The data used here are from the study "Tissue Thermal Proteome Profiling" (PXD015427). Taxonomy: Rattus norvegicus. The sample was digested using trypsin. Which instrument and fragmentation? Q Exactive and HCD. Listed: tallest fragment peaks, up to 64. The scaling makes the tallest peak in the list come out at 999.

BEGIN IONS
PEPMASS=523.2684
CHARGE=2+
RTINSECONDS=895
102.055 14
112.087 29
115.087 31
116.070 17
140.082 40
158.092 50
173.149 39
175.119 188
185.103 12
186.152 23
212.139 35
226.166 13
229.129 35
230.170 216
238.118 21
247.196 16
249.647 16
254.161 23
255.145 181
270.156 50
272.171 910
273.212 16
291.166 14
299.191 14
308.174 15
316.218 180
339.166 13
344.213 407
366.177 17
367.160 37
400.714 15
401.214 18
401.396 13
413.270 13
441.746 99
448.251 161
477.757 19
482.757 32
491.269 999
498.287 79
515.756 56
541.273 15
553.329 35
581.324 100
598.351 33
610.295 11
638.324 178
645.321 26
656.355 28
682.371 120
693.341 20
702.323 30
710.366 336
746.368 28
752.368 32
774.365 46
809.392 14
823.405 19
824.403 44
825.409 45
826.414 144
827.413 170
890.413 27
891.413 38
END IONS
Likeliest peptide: (tmt)-NPGM(ox)EPR (secure, 99%)
Chemical formula: C40[13C]4H73N12[15N]O14S; Theoretical neutral mass: 1044.5225 Da; Bond coverage: 5 of 6; Neutral mass: 1044.522 Da; Residues whose order the peaks leave open: P2-G3
Marked peaks: precursor-CH4SO++ 491.27, y2 272.17, b1 344.21, b5-CH4SO 710.37, cleaved tag 230.17, y1 175.12, y2-NH3 255.15, a1 316.22, y6-CH4SO 638.32, b4-CH4SO 581.32, b3 498.29, y1-NH3 158.09, b5 774.37, y6 702.32, R-NH3 immonium 112.09, a5 746.37, b4 645.32, y2-H2O 254.16, y3 401.21, y5-CH4SO 541.27, E immonium 102.06, a2 413.27